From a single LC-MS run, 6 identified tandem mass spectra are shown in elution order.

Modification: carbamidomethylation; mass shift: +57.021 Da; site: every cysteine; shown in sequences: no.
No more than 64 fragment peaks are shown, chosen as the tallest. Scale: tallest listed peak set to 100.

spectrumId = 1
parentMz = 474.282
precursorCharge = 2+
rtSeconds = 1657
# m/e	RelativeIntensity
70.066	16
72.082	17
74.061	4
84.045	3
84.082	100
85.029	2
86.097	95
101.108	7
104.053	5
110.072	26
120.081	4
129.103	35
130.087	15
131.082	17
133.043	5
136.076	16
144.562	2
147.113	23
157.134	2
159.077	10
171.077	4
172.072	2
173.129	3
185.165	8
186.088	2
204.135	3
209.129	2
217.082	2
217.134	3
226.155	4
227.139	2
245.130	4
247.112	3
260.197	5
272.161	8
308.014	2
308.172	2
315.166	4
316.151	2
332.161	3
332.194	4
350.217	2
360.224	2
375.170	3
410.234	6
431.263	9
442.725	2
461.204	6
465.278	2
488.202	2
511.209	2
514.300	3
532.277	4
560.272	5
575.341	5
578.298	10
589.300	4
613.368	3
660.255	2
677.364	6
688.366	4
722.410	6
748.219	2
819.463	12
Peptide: KPFSEVIK [99%]
Backbone bonds with an ion: 6 of 7 | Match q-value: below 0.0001 | Neutral mass: 946.549 Da
Fragment matches: 147.113 (y1+); 260.197 (y2+); 575.341 (y5+); 722.410 (y6+); 819.463 (y7+); 410.234 (y7++); 226.155 (b2+); 589.300 (b5+); 688.366 (b6+); 129.103 (y1-H2O+); 130.087 (y1-NH3+); 209.129 (b2-NH3+); 101.108 (a1+); 465.278 (prec-H2O++); 316.151 (internal SEV); 332.161 (internal PFS); 461.204 (internal PFSE); 560.272 (internal PFSEV); 70.066 (imm(P)); 72.082 (imm(V)); 84.045 (imm(E-H2O)); 84.082 (imm(K-NH3)); 86.097 (imm(L/I)); 120.081 (imm(F))

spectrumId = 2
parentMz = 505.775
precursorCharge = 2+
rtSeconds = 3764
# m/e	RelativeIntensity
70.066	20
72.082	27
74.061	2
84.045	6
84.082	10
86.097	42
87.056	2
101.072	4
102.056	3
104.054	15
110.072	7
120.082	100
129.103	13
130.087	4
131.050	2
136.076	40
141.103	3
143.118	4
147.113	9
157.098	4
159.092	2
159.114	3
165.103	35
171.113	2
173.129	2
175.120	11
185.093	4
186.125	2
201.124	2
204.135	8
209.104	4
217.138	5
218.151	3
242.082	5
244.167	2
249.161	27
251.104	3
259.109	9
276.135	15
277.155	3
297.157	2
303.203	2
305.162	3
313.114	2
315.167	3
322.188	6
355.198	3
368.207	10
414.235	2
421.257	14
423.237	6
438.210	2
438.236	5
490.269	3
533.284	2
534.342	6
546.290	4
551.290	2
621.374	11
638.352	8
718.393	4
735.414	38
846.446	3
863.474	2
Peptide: FQNSIVFR [99%]
Backbone bonds with an ion: 7 of 7 | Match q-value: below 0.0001 | Neutral mass: 1009.535 Da
Fragment matches: 175.120 (y1+); 322.188 (y2+); 421.257 (y3+); 534.342 (y4+); 621.374 (y5+); 735.414 (y6+); 863.474 (y7+); 276.135 (b2+); 305.162 (y2-NH3+); 718.393 (y6-NH3+); 846.446 (y7-NH3+); 423.237 (y7-H2O++); 259.109 (b2-NH3+); 173.129 (internal SI-CO); 201.124 (internal SI); 297.157 (internal NSI-H2O); 315.167 (internal NSI); 414.235 (internal NSIV); 72.082 (imm(V)); 84.045 (imm(Q-NH3)); 86.097 (imm(L/I)); 87.056 (imm(N)); 101.072 (imm(Q)); 120.082 (imm(F))

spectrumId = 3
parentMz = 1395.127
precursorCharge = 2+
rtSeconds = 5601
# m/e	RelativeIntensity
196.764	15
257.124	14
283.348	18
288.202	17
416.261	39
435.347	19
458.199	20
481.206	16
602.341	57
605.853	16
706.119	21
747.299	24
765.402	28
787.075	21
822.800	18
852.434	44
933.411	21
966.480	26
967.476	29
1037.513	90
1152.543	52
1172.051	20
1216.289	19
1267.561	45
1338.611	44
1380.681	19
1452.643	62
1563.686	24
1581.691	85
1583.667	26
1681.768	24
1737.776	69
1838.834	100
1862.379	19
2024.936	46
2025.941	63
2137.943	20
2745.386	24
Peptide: YGSGSGQQSVTGVENADDANSYWQIR [99%]
Backbone bonds with an ion: 15 of 25 | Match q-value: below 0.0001 | Neutral mass: 2788.239 Da
Fragment matches: 288.202 (y2+); 416.261 (y3+); 602.341 (y4+); 765.402 (y5+); 852.434 (y6+); 966.480 (y7+); 1037.513 (y8+); 1152.543 (y9+); 1267.561 (y10+); 1338.611 (y11+); 1452.643 (y12+); 1581.691 (y13+); 1737.776 (y15+); 1838.834 (y16+); 2024.936 (y18+); 1563.686 (y13-H2O+); 747.299 (b8-H2O+); 933.411 (b10-H2O+); 257.124 (internal QQ); 967.476 (y7+ isotope); 2025.941 (y18+ isotope)

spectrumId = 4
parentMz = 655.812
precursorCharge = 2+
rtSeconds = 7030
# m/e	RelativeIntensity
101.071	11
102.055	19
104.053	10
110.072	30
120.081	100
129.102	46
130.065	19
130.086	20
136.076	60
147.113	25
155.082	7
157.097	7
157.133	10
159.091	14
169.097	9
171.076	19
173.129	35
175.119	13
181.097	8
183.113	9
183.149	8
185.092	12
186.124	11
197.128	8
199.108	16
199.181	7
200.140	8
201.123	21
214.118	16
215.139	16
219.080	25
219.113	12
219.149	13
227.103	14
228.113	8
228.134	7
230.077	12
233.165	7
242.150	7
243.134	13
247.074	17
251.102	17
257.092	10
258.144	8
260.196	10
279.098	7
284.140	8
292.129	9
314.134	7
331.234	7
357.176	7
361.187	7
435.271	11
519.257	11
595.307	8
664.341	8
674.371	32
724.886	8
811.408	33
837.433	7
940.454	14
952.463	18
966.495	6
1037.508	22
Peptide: WSPEFNDFLR [99%]
Backbone bonds with an ion: 6 of 9 | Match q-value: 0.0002 | Neutral mass: 1309.609 Da
Fragment matches: 175.119 (y1+); 435.271 (y3+); 664.341 (y5+); 811.408 (y6+); 940.454 (y7+); 1037.508 (y8+); 519.257 (y8++); 314.134 (internal SPE); 102.055 (imm(E)); 120.081 (imm(F)); 159.091 (imm(W))

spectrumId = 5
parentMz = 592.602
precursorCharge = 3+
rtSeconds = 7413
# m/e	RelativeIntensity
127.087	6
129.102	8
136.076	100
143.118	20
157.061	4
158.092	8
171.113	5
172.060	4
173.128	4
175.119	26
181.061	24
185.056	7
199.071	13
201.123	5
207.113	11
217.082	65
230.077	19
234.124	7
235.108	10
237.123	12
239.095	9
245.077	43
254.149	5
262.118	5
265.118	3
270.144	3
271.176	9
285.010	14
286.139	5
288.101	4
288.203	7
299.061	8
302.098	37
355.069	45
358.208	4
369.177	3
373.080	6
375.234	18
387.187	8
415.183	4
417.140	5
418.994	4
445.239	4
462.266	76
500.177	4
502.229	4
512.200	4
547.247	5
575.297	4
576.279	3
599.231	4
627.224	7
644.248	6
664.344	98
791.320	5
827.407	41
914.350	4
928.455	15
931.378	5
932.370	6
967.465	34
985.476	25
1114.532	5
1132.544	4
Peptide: DEGIDNFGTYAMSSLR [99%]
Backbone bonds with an ion: 12 of 15 | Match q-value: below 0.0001 | Neutral mass: 1774.784 Da
Fragment matches: 175.119 (y1+); 288.203 (y2+); 375.234 (y3+); 462.266 (y4+); 664.344 (y6+); 827.407 (y7+); 928.455 (y8+); 985.476 (y9+); 1132.544 (y10+); 245.077 (b2+); 302.098 (b3+); 415.183 (b4+); 644.248 (b6+); 791.320 (b7+); 158.092 (y1-NH3+); 271.176 (y2-NH3+); 358.208 (y3-NH3+); 445.239 (y4-NH3+); 575.297 (y5-H2O+); 576.279 (y5-NH3+); 967.465 (y9-H2O+); 1114.532 (y10-H2O+); 512.200 (b5-H2O+); 627.224 (b6-NH3+); 931.378 (b9-H2O+); 932.370 (b9-NH3+); 217.082 (a2+); 387.187 (a4+); 143.118 (internal GI-CO); 171.113 (internal GI); 173.128 (internal SL-CO); 201.123 (internal SL); 207.113 (internal YA-CO); 230.077 (internal DN); 234.124 (internal NF-CO); 235.108 (internal YA); 237.123 (internal TY-CO); 262.118 (internal NF); 265.118 (internal TY); 286.139 (internal GID); 136.076 (imm(Y))

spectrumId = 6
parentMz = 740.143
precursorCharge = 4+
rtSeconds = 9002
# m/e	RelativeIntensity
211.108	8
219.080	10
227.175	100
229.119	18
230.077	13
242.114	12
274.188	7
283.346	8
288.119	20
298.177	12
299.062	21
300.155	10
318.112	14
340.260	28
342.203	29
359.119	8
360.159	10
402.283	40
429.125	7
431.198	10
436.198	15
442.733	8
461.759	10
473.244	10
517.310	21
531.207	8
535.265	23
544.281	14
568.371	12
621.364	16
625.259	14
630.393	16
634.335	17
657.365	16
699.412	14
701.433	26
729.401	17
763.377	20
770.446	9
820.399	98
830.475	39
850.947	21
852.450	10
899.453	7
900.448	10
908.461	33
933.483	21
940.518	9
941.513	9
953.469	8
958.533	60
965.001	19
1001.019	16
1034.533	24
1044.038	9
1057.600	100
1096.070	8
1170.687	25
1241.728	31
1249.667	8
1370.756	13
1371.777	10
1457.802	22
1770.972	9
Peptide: ILLLDMATSALDNESEAIVQEALDKVR [99%]
Backbone bonds with an ion: 21 of 26 | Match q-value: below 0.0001 | Neutral mass: 2956.543 Da
Fragment matches: 274.188 (y2+); 402.283 (y3+); 517.310 (y4+); 630.393 (y5+); 701.433 (y6+); 830.475 (y7+); 1057.600 (y9+); 1170.687 (y10+); 1241.728 (y11+); 621.364 (y11++); 1370.756 (y12+); 1457.802 (y13+); 729.401 (y13++); 850.947 (y15++); 908.461 (y16++); 965.001 (y17++); 1044.038 (y19++); 227.175 (b2+); 340.260 (b3+); 568.371 (b5+); 699.412 (b6+); 770.446 (b7+); 958.533 (b9+); 941.513 (y8-NH3+); 899.453 (y16-H2O++); 940.518 (b9-H2O+); 229.119 (internal LD); 230.077 (internal DN); 288.119 (internal SEA); 300.155 (internal ALD); 318.112 (internal DMA); 342.203 (internal LLD); 359.119 (internal DNE); 360.159 (internal LDM); 431.198 (internal LDMA); 473.244 (internal LLDM)

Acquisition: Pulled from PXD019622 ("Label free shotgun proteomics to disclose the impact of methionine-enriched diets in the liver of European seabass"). The specimen is from Dicentrarchus labrax. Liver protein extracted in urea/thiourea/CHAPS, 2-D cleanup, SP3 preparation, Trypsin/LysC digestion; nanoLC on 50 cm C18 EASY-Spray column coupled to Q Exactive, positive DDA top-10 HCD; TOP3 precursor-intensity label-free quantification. Recorded for this sample: material: liver; time: 85 days of feeding. For digestion, trypsin was used. What were the spectra measured on? Q Exactive.